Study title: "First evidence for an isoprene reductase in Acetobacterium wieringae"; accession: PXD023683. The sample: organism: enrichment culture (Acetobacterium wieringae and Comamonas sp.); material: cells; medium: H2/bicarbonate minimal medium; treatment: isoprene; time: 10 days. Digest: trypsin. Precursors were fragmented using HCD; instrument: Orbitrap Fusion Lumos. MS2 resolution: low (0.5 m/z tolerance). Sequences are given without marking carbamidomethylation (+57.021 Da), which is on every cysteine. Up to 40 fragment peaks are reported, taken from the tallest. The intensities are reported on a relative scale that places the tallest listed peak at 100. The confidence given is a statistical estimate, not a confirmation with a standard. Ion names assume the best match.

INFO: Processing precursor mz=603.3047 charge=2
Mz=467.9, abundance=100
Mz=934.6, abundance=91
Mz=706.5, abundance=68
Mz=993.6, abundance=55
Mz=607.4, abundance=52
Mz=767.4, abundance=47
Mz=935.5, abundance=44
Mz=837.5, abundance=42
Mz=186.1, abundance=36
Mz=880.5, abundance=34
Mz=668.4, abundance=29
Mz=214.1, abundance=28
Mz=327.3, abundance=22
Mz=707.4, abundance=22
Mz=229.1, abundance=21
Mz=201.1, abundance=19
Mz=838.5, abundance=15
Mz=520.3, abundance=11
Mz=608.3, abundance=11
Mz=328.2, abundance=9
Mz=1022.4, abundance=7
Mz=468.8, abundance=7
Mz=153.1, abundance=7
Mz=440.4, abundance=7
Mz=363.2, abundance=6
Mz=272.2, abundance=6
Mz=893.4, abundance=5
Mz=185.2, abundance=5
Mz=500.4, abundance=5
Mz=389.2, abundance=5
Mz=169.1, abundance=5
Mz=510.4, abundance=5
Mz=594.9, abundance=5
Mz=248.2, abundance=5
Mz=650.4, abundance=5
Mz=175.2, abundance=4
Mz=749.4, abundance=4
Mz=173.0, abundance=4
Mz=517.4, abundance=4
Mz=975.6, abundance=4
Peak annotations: 175.2 y1, 389.2 y3, 520.3 y4, 607.4 y5, 706.5 y6, 837.5 y7, 934.6 y8, 467.9 y8^2, 517.4 y9^2, 173.0 b2, 272.2 b3, 500.4 b5, 668.4 b7-H2O, 608.3 y5 M+1, 707.4 y6 M+1, 838.5 y7 M+1, 935.5 y8 M+1
Assignment: GDVPMVSMITR (confidence 0.99)
Modified residues: none | Molecular formula: C50H88N14O16S2 | Precursor error: +0.4 ppm | Share of listed intensity explained: 60% | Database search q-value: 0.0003